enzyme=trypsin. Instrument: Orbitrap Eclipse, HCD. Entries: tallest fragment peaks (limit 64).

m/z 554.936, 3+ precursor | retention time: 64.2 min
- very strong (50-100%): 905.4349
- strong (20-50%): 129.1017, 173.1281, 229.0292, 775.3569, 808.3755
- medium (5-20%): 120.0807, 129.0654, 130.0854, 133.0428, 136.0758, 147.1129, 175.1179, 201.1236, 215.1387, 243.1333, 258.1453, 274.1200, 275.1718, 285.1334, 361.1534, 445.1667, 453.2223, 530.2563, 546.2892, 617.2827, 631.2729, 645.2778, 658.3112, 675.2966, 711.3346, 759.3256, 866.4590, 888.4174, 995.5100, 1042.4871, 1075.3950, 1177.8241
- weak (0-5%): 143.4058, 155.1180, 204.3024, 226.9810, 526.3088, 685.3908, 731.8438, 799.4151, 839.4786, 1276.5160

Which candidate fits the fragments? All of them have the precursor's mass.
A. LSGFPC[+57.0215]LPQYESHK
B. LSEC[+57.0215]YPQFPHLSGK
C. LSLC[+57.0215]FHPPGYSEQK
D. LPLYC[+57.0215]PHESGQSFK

Answer C: LSLC[+57.0215]FHPPGYSEQK. Matches (b and y ions) = 6 for A, 4 for B, 11 for C and 2 for D.

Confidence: almost certain, 99%
Peak assignments: y(1) at 147.1129; y(2) at 275.1718; y(6) at 711.3346; y(7) at 808.3755; y(8) at 905.4349; y(8)++ at 453.2223; y(9) at 1042.4871; y(11)++ at 675.2966; y(12)++ at 731.8438; y(13)++ at 775.3569; b(2) at 201.1236; y(1)-H2O at 129.1017; y(1)-NH3 at 130.0854; y(2)-NH3 at 258.1453; y(8)-NH3 at 888.4174; a(2) at 173.1281; internal-LC[+57.0215] at 274.1200; internal-FH at 285.1334; internal-SLC[+57.0215] at 361.1534; internal-C[+57.0215]FH at 445.1667; internal-PPGYSE at 631.2729; immonium F at 120.0807; immonium C(cam) at 133.0428; immonium Y at 136.0758